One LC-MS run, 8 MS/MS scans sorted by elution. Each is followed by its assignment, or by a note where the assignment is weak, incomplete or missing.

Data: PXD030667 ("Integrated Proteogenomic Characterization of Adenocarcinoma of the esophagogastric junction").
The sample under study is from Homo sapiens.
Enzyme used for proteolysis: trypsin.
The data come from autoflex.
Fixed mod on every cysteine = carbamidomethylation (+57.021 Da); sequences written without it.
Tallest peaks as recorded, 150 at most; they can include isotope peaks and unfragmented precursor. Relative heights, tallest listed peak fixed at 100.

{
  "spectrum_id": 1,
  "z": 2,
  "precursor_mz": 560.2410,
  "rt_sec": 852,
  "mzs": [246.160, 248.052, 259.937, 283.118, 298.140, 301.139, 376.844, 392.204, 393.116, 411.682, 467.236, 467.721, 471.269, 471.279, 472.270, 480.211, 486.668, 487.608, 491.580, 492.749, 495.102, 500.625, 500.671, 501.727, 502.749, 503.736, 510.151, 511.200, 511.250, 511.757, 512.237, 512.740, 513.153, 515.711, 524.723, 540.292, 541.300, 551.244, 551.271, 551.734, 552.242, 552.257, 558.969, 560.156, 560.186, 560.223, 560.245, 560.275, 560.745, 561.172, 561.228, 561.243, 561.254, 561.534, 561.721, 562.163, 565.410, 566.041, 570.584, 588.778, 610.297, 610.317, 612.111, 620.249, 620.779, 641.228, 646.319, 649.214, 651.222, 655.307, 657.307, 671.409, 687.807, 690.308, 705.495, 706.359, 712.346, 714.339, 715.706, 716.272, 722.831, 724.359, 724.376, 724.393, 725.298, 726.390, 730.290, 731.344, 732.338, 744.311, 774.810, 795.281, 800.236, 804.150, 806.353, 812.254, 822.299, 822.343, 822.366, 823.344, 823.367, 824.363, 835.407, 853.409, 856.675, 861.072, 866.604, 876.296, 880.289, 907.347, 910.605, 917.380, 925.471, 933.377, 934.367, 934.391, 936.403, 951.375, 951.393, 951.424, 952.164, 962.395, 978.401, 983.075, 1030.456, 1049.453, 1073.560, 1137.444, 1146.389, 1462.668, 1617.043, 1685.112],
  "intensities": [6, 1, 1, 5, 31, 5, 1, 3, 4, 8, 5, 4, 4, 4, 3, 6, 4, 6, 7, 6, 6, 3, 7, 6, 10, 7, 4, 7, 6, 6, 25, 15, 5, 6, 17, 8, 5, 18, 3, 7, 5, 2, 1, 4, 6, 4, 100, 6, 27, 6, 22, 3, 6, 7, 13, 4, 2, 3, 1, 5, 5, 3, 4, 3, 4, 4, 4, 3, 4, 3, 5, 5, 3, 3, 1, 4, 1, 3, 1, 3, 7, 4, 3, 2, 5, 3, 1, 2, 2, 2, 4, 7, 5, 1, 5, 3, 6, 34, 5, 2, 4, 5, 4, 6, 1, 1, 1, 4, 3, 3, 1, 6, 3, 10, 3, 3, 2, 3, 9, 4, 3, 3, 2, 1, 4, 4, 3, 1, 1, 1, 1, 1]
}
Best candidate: APEPSS(+79.97)PGAAR - fairly high, 95%
Backbone bonds with an ion: 6 of 10 | From protein: GTP-binding protein 1 (GTPBP1, O00178) | Position in protein: 20-30
Interpreted peaks:
y2	246.160
y5	471.269
y7	725.298
y8	822.343
y8(2+)	411.682
y9	951.393
y10(2+)	524.723
b3	298.140
b6	649.214
y6-98	540.292
y6-18	620.249
y8-98	724.376
y9-98	853.409
y9-18	933.377
y9-17	934.367
y10-18(2+)	515.711
parent-98(2+)	511.250
parent-18(2+)	551.244
parent-17(2+)	551.734
parent(2+)	560.245
internal S(+79.97)PGA	393.116
parent(2+)+i	560.745
parent(2+)+2i	561.243
y8+i	823.344

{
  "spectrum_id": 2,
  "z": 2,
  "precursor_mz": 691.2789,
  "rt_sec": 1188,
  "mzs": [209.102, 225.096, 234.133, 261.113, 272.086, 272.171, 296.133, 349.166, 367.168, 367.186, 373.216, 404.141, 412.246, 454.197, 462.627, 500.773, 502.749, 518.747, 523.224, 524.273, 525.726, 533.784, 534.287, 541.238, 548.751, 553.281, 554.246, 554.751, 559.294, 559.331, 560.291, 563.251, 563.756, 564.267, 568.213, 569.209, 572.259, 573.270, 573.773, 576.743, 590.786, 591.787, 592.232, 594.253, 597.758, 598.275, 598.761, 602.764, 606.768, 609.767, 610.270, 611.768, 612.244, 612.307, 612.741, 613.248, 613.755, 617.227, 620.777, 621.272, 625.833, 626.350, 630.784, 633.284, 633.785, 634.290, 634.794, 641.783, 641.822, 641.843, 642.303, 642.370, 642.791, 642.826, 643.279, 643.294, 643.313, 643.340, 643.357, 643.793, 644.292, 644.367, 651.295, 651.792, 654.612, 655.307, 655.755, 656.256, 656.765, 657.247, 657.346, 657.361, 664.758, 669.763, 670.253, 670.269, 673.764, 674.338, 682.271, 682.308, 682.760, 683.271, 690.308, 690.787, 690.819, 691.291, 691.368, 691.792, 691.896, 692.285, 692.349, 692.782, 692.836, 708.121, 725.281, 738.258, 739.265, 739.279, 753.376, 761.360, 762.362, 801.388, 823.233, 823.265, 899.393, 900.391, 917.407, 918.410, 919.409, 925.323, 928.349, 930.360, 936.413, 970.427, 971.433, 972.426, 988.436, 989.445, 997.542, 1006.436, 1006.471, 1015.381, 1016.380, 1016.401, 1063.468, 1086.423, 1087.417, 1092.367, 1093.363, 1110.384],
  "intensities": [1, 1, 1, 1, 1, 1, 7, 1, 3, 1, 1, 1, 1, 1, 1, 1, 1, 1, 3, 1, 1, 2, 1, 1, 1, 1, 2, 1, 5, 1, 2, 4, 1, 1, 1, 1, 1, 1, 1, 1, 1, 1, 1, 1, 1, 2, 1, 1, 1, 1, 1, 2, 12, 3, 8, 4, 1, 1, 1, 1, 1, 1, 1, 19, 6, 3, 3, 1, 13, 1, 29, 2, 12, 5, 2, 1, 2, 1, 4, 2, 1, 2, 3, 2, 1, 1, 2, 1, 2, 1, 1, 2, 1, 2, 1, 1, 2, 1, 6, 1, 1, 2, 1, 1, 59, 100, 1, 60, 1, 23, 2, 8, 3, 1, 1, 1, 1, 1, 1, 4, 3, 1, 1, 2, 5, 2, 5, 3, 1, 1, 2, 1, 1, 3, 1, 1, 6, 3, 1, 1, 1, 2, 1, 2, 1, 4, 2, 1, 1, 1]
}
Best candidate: ASHASS(+79.97)SDWTPR - fairly high, 95%
Backbone bonds with an ion: 9 of 11 | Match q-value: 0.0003 | From protein: NAD-dependent protein deacetylase sirtuin-1 (SIRT1, Q96EB6) | Position in protein: 168-179
Interpreted peaks:
y2	272.171
y3	373.216
y4	559.294
y6	761.360
y7	928.349
y8	1015.381
y9	1086.423
y10(2+)	612.244
y11(2+)	655.755
b3	296.133
b4	367.168
b5	454.197
b8	823.265
b10	1110.384
y8-98	917.407
y9-98	988.436
y10-98(2+)	563.251
y11-98(2+)	606.768
b4-18	349.166
b6-98	523.224
b8-98	725.281
b10-18	1092.367
parent-18(2+)	682.271
parent-17(2+)	682.760
internal HA	209.102
internal SH	225.096
y10-98(2+)+i	563.756
y10(2+)+i	612.741
y10(2+)+2i	613.248
y10(2+)+3i	613.755
y11(2+)+i	656.256
y6+i	762.362
y8-98+i	918.410
y8-98+2i	919.409
y9-98+i	989.445
y8+i	1016.380
y9+i	1087.417
b10-18+i	1093.363

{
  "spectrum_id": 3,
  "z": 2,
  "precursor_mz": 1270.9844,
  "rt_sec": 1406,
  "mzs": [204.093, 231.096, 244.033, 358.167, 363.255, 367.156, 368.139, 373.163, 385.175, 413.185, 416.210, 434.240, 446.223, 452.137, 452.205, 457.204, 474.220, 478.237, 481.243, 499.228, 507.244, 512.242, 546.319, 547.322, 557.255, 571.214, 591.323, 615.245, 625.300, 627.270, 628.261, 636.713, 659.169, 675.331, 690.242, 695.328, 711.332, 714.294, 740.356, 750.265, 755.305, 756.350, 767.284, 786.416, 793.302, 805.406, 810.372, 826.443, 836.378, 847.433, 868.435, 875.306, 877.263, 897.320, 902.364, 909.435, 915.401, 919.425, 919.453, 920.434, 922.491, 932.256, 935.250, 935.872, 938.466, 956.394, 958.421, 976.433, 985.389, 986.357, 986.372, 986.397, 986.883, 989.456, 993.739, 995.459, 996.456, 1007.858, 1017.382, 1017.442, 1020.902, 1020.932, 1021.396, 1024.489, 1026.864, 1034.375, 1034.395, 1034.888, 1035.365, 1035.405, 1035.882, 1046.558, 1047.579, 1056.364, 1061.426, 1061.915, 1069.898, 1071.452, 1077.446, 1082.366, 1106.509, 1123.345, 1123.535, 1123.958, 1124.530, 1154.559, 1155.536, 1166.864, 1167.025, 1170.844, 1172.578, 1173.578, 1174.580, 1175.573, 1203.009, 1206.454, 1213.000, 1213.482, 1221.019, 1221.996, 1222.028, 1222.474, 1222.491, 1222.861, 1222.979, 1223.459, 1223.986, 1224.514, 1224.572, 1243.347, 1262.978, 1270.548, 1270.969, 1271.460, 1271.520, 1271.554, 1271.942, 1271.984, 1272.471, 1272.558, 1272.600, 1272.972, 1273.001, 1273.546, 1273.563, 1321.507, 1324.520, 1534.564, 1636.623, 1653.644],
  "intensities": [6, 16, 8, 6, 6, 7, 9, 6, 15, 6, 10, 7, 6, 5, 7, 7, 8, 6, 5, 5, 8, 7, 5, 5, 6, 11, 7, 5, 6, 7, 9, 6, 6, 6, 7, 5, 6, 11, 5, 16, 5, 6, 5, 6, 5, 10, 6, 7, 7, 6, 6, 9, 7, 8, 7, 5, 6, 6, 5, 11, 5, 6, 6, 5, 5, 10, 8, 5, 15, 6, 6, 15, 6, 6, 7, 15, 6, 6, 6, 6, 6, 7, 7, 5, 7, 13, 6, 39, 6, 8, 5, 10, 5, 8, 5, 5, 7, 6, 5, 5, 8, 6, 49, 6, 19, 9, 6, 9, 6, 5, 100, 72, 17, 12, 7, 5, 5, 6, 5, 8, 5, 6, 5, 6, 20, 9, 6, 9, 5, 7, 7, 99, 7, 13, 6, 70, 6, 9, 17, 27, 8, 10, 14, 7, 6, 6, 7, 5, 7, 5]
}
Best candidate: ETATAPAS(+79.97)PTTDSCDGNASDSSYR - low, 55%; else ETATAPASPTTDS(+79.97)CDGNASDSSYR - very low, 20%; else ETATAPASPTT(+79.97)DSCDGNASDSSYR - very low, 10%
From protein: FYVE, RhoGEF and PH domain-containing protein 4 (FGD4, Q96M96) | Position in protein: 134-157
Interpreted peaks (top candidate):
y4	512.242
y5	627.270
y6	714.294
y9	956.394
y10	1071.452
y14	1534.564
y19(2+)	1034.375
y20(2+)	1069.898
y23(2+)	1206.454
b2	231.096
b5	474.220
b12	1223.459
y19-98(2+)	985.389
y20-98(2+)	1020.902
b4-18	385.175
b8-98	711.332
b10-98	909.435
a5	446.223
parent-98(2+)	1221.996
y20-98(2+)+i	1021.396
parent-98(2+)+i	1222.491

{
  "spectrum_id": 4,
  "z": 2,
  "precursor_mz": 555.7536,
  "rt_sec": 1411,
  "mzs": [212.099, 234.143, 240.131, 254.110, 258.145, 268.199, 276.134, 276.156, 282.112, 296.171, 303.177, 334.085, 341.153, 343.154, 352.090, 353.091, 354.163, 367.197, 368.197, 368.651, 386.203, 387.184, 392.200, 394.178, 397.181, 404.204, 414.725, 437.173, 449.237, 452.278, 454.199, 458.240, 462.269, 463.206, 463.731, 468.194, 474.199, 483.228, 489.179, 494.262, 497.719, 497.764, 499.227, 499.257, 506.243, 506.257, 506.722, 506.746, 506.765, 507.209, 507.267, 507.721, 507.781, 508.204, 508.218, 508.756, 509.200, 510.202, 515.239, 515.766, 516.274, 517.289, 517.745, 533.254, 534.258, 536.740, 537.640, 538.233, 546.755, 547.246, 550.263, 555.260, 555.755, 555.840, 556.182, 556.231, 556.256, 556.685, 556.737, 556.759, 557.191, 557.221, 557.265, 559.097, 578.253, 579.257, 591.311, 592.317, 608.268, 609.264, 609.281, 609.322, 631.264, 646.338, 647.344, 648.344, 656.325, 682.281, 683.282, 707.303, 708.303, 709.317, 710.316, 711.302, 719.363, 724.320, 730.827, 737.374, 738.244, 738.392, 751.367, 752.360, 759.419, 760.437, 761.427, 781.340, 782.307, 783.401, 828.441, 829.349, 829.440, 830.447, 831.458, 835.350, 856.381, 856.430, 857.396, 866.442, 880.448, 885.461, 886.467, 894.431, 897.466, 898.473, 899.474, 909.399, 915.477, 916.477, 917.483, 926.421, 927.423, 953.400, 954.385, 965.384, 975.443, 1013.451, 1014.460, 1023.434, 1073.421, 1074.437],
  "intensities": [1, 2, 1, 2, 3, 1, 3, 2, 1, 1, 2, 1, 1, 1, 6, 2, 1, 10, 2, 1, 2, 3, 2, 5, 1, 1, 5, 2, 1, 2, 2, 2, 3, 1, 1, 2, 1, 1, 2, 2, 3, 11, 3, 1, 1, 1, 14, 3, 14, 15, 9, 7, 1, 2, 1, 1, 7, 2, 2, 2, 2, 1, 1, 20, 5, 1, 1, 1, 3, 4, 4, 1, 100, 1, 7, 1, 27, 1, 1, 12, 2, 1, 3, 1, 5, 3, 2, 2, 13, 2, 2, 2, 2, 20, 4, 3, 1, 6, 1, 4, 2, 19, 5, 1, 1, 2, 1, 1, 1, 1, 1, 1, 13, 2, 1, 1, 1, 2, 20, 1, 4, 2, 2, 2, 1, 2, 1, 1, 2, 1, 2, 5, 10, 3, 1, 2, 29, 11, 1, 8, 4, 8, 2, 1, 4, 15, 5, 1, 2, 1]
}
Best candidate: PSS(+79.97)LIEQEK - high, 99%
Backbone bonds with an ion: 7 of 8 | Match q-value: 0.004 | From protein: A-kinase anchor protein 13 (AKAP13, Q12802) | Position in protein: 2565-2573
Interpreted peaks:
y2	276.156
y4	533.254
y5	646.338
y6	759.419
y7	926.421
y8	1013.451
b3	352.090
b5	578.253
b6	707.303
b7	835.350
y2-18	258.145
y3-18	386.203
y3-17	387.184
y4-18	515.239
y7-98	828.441
y7-17	909.399
y7-98(2+)	414.725
y8-98	915.477
y8-98(2+)	458.240
b3-98	254.110
b3-18	334.085
b4-98	367.197
b6-98	609.322
b7-98	737.374
a5	550.263
parent-98(2+)	506.765
parent-18(2+)	546.755
parent-17(2+)	547.246
parent(2+)	555.755
b3+i	353.091
b4-98+i	368.197
parent-98(2+)+i	507.267
y4+i	534.258
b5+i	579.257
y5+i	647.344
y5+2i	648.344
b6+i	708.303
y7-98+i	829.440
y7-98+2i	830.447
y8-98+i	916.477
y8-98+2i	917.483
y7+i	927.423
y8+i	1014.460

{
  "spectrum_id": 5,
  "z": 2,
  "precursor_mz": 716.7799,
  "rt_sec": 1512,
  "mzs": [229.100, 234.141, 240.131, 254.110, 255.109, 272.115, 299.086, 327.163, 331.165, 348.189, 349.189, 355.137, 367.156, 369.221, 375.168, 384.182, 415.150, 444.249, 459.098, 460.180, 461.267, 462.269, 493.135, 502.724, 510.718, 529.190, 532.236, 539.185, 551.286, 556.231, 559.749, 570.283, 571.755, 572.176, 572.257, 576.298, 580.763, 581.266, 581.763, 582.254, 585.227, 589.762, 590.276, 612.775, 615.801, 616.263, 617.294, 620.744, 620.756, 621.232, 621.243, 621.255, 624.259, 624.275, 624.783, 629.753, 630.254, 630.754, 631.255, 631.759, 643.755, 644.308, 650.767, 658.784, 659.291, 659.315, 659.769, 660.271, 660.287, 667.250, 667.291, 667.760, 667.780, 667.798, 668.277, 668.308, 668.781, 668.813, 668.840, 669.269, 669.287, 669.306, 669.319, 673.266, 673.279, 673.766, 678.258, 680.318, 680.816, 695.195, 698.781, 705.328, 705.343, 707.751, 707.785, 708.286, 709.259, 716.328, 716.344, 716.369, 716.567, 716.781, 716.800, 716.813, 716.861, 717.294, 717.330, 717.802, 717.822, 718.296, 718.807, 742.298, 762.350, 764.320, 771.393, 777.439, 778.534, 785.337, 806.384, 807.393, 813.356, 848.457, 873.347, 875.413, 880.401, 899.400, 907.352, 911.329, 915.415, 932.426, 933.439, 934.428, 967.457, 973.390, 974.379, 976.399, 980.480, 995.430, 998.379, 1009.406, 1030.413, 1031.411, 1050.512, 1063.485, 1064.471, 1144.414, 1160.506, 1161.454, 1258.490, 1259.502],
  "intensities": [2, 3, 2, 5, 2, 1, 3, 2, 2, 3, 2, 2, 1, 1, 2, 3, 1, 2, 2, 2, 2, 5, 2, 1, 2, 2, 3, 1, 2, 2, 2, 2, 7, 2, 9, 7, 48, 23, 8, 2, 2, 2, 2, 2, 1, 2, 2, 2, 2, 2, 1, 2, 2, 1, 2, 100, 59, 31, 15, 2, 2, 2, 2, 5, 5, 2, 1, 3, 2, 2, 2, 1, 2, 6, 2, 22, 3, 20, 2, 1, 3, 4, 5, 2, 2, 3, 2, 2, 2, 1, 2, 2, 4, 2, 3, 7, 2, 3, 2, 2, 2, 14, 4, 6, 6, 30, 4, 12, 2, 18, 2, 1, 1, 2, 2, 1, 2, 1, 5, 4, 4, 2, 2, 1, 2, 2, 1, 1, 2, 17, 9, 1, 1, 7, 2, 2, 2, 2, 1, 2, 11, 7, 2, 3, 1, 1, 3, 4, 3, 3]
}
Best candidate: SSPMGS(+79.97)TEDLNSK - high, 98%
Backbone bonds with an ion: 11 of 12 | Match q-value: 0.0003 | From protein: Signal-induced proliferation-associated 1-like protein 1 (SIPA1L1, O43166) | Position in protein: 383-395
Interpreted peaks:
y2	234.141
y3	348.189
y4	461.267
y5	576.298
y6	705.343
y7	806.384
y8	973.390
y9	1030.413
y10	1161.454
y11	1258.490
y11(2+)	629.753
y12(2+)	673.266
b5	460.180
y3-17	331.165
y4-17	444.249
y8-98	875.413
y9-98	932.426
y10-98	1063.485
y10-17	1144.414
y10-98(2+)	532.236
y11-98	1160.506
y11-98(2+)	580.763
y11-18(2+)	620.744
y11-17(2+)	621.232
y12-98(2+)	624.275
b3-18	254.110
parent-98(2+)	667.798
parent-18(2+)	707.785
parent-17(2+)	708.286
parent(2+)	716.781
internal PM	229.100
y11-98(2+)+i	581.266
y11-98(2+)+2i	581.763
y11-18(2+)+i	621.243
y11(2+)+i	630.254
y11(2+)+2i	630.754
y11(2+)+3i	631.255
y12(2+)+i	673.766
y7+i	807.393
y9+i	1031.411
y11+i	1259.502

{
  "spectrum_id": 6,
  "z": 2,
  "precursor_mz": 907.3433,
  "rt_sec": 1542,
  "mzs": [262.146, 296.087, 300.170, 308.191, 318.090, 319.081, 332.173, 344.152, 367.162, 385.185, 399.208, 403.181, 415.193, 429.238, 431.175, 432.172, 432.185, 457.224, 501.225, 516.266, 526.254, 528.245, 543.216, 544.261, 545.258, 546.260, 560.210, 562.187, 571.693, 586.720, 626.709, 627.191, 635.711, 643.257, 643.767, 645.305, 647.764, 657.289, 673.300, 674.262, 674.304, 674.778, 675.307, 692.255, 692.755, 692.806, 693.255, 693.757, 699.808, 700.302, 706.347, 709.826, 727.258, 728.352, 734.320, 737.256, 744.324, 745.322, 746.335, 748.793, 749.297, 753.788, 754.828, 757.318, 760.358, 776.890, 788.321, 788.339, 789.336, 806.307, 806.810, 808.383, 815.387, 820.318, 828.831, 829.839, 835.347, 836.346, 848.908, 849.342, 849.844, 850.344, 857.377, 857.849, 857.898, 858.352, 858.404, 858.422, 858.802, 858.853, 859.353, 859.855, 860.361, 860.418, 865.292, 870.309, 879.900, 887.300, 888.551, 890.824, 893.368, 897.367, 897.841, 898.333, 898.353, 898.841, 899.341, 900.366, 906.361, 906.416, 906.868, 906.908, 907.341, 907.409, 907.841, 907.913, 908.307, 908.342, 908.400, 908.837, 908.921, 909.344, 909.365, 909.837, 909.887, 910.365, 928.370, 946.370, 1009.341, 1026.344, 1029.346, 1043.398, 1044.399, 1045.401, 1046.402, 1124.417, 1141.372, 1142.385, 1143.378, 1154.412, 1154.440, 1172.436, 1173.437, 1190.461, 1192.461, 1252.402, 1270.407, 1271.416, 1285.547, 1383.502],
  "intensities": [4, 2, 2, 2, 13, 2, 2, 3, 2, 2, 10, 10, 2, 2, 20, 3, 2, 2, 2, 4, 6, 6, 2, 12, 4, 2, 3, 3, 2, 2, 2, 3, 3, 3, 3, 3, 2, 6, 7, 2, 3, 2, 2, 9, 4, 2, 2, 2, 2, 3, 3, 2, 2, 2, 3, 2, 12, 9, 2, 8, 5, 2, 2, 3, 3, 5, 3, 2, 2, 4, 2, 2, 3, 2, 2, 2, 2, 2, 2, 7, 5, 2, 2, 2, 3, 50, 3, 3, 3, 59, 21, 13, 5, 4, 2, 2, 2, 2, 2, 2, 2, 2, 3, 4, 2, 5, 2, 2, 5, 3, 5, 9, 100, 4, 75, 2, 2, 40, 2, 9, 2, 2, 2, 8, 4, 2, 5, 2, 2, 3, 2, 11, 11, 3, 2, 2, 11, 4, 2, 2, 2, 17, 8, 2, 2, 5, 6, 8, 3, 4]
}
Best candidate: SDDLLEDS(+79.97)DSEEHSR - high, 98%
Backbone bonds with an ion: 11 of 14 | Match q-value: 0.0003 | From protein: Dual E2 ubiquitin-conjugating enzyme/E3 ubiquitin-protein ligase BIRC6 (BIRC6, Q9NR09) | Position in protein: 473-487
Interpreted peaks:
y2	262.146
y3	399.208
y4	528.245
y5	657.289
y6	744.324
y8	1026.344
y9	1141.372
y10	1270.407
y10(2+)	635.711
y11	1383.502
y11(2+)	692.255
y12(2+)	748.793
y13(2+)	806.307
b3	318.090
b4	431.175
b5	544.261
b6	673.300
b7	788.339
y8-98	928.370
y9-98	1043.398
y9-18(2+)	562.187
y10-98	1172.436
y10-18	1252.402
y10-98(2+)	586.720
y10-18(2+)	626.709
y10-17(2+)	627.191
y11-98(2+)	643.257
y12-98(2+)	699.808
y13-98(2+)	757.318
b5-18	526.254
a4	403.181
a5	516.266
a6	645.305
parent-98(2+)	858.352
parent-18(2+)	898.333
parent(2+)	907.341
internal DDLL	457.224
b6+i	674.304
b6+2i	675.307
y11(2+)+i	692.755
y11(2+)+2i	693.255
y11(2+)+3i	693.757
y6+i	745.322
y12(2+)+i	749.297
b7+i	789.336
y13(2+)+i	806.810
parent-18(2+)+i	898.841
parent-18(2+)+2i	899.341
parent(2+)+i	907.841
parent(2+)+2i	908.342
parent(2+)+3i	908.837
y9-98+i	1044.399
y9-98+2i	1045.401
y9-98+3i	1046.402
y9+i	1142.385
y10-98+i	1173.437
y10+i	1271.416

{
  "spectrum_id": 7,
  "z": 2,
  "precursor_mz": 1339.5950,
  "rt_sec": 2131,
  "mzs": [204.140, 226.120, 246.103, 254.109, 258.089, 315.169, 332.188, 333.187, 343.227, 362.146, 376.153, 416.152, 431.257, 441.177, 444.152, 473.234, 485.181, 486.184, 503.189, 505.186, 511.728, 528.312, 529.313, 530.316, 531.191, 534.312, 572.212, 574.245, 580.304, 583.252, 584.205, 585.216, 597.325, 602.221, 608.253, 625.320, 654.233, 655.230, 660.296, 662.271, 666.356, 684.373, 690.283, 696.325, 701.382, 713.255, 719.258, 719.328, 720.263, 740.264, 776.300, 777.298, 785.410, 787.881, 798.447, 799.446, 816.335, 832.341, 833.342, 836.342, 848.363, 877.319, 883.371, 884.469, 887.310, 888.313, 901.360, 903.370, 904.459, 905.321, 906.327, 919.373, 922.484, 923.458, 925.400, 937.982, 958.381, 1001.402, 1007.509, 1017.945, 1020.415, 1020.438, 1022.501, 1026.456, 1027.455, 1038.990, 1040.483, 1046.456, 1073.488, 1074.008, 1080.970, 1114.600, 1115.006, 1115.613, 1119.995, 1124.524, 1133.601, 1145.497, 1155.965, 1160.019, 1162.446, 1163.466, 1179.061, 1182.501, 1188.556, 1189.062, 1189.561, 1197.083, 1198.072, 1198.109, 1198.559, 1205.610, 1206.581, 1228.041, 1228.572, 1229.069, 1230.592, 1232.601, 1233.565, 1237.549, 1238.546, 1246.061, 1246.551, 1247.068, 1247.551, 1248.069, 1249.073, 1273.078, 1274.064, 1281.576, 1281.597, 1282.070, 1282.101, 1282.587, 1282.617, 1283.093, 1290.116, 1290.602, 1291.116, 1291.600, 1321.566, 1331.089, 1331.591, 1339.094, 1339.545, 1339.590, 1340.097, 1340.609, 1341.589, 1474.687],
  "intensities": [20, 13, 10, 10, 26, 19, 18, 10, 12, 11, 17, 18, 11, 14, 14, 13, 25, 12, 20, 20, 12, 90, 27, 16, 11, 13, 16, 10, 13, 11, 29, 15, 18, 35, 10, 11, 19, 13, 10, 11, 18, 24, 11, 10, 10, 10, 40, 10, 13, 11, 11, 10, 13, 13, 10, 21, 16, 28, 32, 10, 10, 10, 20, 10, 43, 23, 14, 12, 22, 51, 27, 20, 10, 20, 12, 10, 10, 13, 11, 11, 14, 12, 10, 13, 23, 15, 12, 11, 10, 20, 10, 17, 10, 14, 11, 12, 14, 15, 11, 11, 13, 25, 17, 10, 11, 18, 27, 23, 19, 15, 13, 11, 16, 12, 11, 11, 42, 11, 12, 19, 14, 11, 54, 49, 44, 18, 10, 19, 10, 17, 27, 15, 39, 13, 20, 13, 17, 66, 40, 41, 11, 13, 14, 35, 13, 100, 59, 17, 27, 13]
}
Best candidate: DAPCSASSELSGPSTPLHTSS(+79.97)PVQGK at M+1 - fairly high, 90%; else DAPCSASSELSGPSTPLHTS(+79.97)SPVQGK at M+1 - very low, 5%
Backbone bonds with an ion: 15 of 25 | From protein: Tensin-2 (TNS2, Q63HR2) | Position in protein: 896-921
Interpreted peaks (top candidate):
y3	332.188
y4	431.257
y5	528.312
y8	883.371
y9	1020.438
y11	1230.592
y21(2+)	1074.008
y24(2+)	1246.061
y25(2+)	1281.576
b4	444.152
b5	531.191
b6	602.221
b8	776.300
b9	905.321
b12	1162.446
b24(2+)	1237.549
y3-17	315.169
y6-98	597.325
y7-98	684.373
y8-98	785.410
y9-98	922.484
y24-98(2+)	1197.083
y25-98(2+)	1232.601
y25-17(2+)	1273.078
b6-18	584.205
b9-18	887.310
b21-98(2+)	1026.456
b23-98(2+)	1124.524
a5	503.189
parent-98(2+)	1290.116
parent(2+)	1339.094
y5+i	529.313
y5+2i	530.316
b8+i	777.298
b9-18+i	888.313
b9+i	906.327
y24(2+)+i	1246.551
y25(2+)+i	1282.070
parent(2+)+i	1339.590
parent(2+)+2i	1340.097
parent(2+)+3i	1340.609

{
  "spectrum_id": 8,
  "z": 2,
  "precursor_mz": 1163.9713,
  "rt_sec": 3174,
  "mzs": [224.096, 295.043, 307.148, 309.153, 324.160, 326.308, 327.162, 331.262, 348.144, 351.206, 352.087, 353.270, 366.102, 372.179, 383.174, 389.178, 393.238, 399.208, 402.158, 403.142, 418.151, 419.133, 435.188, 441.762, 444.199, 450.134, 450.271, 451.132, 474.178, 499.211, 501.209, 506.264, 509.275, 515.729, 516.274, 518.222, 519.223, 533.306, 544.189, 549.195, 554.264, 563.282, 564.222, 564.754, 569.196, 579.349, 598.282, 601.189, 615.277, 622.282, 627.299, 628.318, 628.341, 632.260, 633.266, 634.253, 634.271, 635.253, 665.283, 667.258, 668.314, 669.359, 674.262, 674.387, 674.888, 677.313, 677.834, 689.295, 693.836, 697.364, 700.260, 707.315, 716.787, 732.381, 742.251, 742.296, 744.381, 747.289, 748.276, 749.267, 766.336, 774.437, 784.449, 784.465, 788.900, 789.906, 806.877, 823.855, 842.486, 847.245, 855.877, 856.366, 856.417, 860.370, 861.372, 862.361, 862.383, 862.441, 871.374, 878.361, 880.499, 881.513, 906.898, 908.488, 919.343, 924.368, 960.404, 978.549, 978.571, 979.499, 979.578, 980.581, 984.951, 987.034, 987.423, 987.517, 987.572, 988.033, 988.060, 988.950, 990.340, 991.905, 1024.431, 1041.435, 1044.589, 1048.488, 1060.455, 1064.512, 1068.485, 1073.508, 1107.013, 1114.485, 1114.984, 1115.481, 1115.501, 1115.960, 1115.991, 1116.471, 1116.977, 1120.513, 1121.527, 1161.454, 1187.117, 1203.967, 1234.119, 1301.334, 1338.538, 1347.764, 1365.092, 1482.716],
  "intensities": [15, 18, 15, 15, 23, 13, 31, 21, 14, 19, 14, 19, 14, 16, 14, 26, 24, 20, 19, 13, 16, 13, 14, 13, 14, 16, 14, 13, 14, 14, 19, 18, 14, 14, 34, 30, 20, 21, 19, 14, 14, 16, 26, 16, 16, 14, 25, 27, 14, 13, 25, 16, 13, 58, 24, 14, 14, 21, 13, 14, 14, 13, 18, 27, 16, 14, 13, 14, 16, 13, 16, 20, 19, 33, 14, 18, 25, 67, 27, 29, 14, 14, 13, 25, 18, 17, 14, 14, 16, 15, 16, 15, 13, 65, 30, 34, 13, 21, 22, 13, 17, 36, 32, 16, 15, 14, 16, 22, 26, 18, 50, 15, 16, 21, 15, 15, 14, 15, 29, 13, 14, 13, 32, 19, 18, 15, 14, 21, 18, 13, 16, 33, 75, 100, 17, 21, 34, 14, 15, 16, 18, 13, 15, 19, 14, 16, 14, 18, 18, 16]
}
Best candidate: S(+79.97)PSYTNDSTATFIIDGMHCK at M+2 - very low, 30%; else SPSYTN(+0.98)DSTAT(+79.97)FIIDGMHCK at M+1 - very low, 25%; else SPSYTNDSTAT(+79.97)FIIDGMHCK at M+2 - very low, 10%; else SPSYTNDS(+79.97)TATFIIDGMHCK at M+2 - very low, 5%
Interpreted peaks (top candidate):
y2	307.148
y3	444.199
y5	632.260
y6	747.289
y7	860.370
y9	1120.513
y17(2+)	987.423
b3	352.087
b5-98	518.222
b5-98+i	519.223
y5+i	633.266
y5+2i	634.271
y7+i	861.372